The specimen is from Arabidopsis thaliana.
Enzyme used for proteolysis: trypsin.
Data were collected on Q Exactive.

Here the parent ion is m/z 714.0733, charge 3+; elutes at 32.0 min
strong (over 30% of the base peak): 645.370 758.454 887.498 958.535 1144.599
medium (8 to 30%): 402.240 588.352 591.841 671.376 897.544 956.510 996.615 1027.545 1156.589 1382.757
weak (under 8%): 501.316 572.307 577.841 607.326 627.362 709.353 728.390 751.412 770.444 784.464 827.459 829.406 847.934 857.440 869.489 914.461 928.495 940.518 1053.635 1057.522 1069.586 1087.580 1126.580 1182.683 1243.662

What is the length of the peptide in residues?
Residues: 20.

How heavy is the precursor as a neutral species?
Take the m/z, subtract 1.00728, multiply what remains by 3, and you get 2139.198 Da.

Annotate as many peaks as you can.
501.32 y4
588.35 y5
645.37 y6
758.45 y7
887.50 y8
958.54 y9
1087.58 y10
1144.60 y11
1243.66 y12
784.46 b7
897.54 b8
996.62 b9
1053.64 b10
1182.68 b11
591.84 b11++
627.36 b12++
1382.76 b13
869.49 y8-H2O
940.52 y9-H2O
1126.58 y11-H2O

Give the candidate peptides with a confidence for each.
IIVNKTDLVGEAELGSVVQR
Reliability: 99%